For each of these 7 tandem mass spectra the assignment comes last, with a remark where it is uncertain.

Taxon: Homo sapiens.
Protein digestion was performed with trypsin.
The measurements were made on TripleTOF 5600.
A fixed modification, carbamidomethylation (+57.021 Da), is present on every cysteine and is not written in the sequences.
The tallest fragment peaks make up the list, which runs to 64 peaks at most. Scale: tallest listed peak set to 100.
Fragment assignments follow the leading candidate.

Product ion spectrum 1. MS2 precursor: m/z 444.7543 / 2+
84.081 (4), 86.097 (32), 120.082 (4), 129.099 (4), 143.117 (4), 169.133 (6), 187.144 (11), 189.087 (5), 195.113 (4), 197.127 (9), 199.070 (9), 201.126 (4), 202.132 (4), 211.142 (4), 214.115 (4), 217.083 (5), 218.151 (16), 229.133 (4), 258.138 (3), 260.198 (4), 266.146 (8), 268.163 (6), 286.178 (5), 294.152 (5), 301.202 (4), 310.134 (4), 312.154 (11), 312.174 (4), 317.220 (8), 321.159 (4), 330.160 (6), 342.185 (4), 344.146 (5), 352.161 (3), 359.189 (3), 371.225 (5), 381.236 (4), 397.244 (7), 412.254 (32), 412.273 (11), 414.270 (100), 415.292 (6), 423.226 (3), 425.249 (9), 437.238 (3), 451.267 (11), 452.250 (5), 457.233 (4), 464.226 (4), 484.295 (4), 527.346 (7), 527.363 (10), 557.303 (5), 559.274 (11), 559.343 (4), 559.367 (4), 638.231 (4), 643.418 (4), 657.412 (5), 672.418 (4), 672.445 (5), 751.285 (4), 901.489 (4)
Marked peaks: 260.198: y2 +IK, 317.220: y3 +G, 559.343: y5 +IE, 672.418: y6 +I, 217.083: b2 +ES, 330.160: b3 +I, 371.225: y7-H2O^2, 199.070: b2-H2O, 312.154: b3-H2O, 189.087: a2, 84.081: imm. K-NH3, 86.097: imm. L/I
Hits:
1) ESIIEGIK (low, 45%)
2) ESILEGIK (low, 45%)
The I/L forms fit the peaks equally well.

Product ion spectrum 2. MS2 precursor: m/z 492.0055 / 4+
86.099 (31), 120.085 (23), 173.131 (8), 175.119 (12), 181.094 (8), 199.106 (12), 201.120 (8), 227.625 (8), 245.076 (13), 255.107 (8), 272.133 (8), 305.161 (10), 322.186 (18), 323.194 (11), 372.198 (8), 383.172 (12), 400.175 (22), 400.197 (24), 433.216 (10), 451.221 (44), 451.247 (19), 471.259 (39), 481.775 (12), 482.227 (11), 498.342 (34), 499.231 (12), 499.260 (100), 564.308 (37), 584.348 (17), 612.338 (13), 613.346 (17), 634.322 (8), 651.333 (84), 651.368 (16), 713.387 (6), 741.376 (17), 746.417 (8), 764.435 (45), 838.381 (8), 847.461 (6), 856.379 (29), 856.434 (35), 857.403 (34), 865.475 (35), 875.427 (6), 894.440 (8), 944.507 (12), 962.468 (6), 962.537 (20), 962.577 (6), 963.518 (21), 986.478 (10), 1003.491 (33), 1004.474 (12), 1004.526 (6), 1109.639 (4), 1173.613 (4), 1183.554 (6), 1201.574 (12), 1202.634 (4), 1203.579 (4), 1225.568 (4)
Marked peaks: 175.119: y1 +R, 322.186: y2 +F, 564.308: y4 +LE, 764.435: y6 +IS, 865.475: y7 +T, 962.537: y8 +P, 481.775: y8^2, 272.133: b2 +DR, 400.197: b3 +Q, 499.260: b4 +V, 612.338: b5 +L, 741.376: b6 +E, 1003.491: b8 +DF, 1201.574: b10 +PT, 305.161: y2-NH3, 433.216: y3-H2O, 634.322: y5-NH3, 746.417: y6-H2O, 847.461: y7-H2O, 944.507: y8-H2O, 255.107: b2-NH3, 383.172: b3-NH3, 482.227: b4-NH3, 1183.554: b10-H2O, 372.198: a3, 584.348: a5, 713.387: a6, 199.106: internal-PT, 245.076: internal-ED, 86.099: imm. L/I
Hits:
1) DRQVLEDFPTISLEFR (high, 99%)
Explained intensity: 51%
Bonds covered: 11 of 15
Protein: Squalene synthase (FDFT1, P37268)

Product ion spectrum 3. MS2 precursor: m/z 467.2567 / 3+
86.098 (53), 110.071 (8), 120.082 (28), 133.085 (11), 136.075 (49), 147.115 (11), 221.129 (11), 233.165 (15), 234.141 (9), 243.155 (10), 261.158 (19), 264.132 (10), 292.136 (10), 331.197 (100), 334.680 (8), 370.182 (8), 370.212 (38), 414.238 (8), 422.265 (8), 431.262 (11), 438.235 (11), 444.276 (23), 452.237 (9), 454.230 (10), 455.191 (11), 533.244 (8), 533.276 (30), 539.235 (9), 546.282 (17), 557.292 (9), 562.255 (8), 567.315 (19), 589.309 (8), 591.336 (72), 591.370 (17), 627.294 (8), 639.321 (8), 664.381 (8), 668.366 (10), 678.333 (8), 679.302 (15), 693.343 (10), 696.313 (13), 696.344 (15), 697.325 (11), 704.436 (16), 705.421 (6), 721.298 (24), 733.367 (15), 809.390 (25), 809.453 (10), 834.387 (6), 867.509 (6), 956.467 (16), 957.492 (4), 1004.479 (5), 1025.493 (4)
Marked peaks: 147.115: y1 +K, 234.141: y2 +S, 331.197: y3 +P, 444.276: y4 +I, 704.436: y6 +IF, 867.509: y7 +Y, 370.212: b3 +LQQ, 533.276: b4 +Y, 696.344: b5 +Y, 678.333: b5-H2O, 679.302: b5-NH3, 86.098: imm. L/I, 120.082: imm. F, 136.075: imm. Y
Hits:
1) LQQYYIFIPSK (high, 99%)
Explained intensity: 43%
Bonds covered: 7 of 10
Protein: Probable ATP-dependent RNA helicase DDX47 (DDX47, Q9H0S4)

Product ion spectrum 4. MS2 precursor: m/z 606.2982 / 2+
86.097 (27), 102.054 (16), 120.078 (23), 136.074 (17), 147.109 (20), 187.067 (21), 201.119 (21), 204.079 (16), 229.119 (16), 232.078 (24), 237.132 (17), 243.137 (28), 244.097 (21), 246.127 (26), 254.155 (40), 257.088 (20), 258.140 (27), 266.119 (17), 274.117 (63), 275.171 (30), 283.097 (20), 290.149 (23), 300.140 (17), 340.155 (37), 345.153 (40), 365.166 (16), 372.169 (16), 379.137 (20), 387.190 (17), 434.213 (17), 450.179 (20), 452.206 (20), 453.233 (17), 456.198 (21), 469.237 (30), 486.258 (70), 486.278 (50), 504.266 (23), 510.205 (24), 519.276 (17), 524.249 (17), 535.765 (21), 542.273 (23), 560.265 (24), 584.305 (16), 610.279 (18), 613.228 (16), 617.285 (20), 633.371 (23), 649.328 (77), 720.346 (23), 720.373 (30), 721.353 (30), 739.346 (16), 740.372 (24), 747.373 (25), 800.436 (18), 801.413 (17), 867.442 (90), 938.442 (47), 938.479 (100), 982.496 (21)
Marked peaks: 275.171: y2 +QK, 486.258: y4 +PN, 649.328: y5 +Y, 720.373: y6 +A, 867.442: y7 +F, 938.479: y8 +A, 274.117: b2 +LC, 345.153: b3 +A, 258.140: y2-NH3, 469.237: y4-NH3, 246.127: a2, 290.149: internal-AFA, 450.179: internal-CAFA, 86.097: imm. L/I, 120.078: imm. F, 136.074: imm. Y
Hits:
1) LCAFAYPNQK (high, 99%)
Explained intensity: 41%
Bonds covered: 6 of 9
Protein: Developmental pluripotency-associated protein 4 (DPPA4, Q7L190)

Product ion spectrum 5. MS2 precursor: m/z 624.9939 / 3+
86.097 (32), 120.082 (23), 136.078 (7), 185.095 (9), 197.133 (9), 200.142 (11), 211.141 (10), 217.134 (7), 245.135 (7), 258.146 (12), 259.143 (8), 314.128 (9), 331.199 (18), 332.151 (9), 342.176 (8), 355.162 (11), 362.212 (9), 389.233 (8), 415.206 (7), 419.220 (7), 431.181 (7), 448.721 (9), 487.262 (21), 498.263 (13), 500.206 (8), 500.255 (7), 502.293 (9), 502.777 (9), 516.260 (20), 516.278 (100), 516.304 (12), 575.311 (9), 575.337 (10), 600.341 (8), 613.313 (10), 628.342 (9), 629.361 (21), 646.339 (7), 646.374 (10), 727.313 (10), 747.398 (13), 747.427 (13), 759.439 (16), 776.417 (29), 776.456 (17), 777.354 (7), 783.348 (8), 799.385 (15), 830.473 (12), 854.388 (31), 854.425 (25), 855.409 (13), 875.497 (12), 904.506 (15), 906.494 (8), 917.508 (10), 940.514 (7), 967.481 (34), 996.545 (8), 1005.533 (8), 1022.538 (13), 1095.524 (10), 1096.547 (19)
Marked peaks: 331.199: y3 +PSK, 575.311: y5 +PF, 759.439: y7 +LA, 830.473: y8 +A, 332.151: b3 +TTE, 613.313: b6 +LPA, 799.385: b8 +AD, 628.342: y6-H2O, 185.095: b2-H2O, 1096.547: b11-H2O, 355.162: internal-PAAD, 86.097: imm. L/I, 120.082: imm. F
Hits:
1) TTELPAADPFALAPFPSK (fairly high, 90%)
Explained intensity: 22%
Bonds covered: 7 of 17
Protein: Uncharacterized protein FLJ45252 (Q6ZSR9)

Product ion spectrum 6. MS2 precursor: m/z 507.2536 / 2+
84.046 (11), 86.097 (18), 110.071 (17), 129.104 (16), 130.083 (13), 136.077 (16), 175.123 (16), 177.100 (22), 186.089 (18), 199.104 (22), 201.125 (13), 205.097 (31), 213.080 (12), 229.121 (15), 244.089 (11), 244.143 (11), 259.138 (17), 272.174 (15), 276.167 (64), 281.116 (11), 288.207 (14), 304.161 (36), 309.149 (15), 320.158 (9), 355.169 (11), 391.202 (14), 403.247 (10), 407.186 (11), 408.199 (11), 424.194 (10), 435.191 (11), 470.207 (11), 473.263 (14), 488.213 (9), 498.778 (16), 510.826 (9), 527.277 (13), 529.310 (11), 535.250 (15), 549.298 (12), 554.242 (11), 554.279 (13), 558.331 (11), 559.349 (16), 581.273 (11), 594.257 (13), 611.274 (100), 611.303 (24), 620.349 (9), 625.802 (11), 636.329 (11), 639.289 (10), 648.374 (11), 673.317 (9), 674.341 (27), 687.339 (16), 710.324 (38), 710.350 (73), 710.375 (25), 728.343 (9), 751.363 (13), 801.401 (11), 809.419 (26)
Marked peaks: 276.167: y2 +TR, 611.274: y5 +GYD, 710.350: y6 +V, 809.419: y7 +V, 205.097: b2 +GF, 304.161: b3 +V, 259.138: y2-NH3, 594.257: y5-NH3, 177.100: a2, 320.158: internal-VGY, 435.191: internal-VGYD, 136.077: imm. Y
Hits:
1) GFVVGYDTR (fairly high, 95%)
Explained intensity: 37%
Bonds covered: 4 of 8
Protein: Glucose 1,6-bisphosphate synthase (PGM2L1, Q6PCE3)

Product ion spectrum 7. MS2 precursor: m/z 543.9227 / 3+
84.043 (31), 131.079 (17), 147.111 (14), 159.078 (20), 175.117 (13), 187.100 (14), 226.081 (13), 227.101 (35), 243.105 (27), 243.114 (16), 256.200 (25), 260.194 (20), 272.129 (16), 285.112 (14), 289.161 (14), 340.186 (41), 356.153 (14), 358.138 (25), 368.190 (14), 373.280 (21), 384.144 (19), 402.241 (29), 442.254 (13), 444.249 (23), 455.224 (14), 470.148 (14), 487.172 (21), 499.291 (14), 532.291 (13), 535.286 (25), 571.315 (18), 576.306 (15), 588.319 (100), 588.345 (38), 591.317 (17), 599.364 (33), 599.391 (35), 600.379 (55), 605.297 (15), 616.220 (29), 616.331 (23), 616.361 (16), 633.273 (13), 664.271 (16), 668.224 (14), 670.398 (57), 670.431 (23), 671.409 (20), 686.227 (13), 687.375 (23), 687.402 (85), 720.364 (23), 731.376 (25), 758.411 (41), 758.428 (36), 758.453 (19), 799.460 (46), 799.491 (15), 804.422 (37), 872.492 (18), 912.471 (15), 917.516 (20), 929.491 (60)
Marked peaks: 147.111: y1 +K, 260.194: y2 +L, 373.280: y3 +L, 599.364: y5 +PE, 670.398: y6 +A, 799.460: y7 +E, 243.105: b2 +NQ, 358.138: b3 +D, 487.172: b4 +E, 616.220: b5 +E, 226.081: b2-NH3, 470.148: b4-NH3, 686.227: b6-NH3, 84.043: imm. E-H2O
Hits:
1) NQDEESQEAPELLK (high, 99%)
Explained intensity: 23%
Bonds covered: 10 of 13
Protein: ATP-binding cassette sub-family F member 1 (ABCF1, Q8NE71)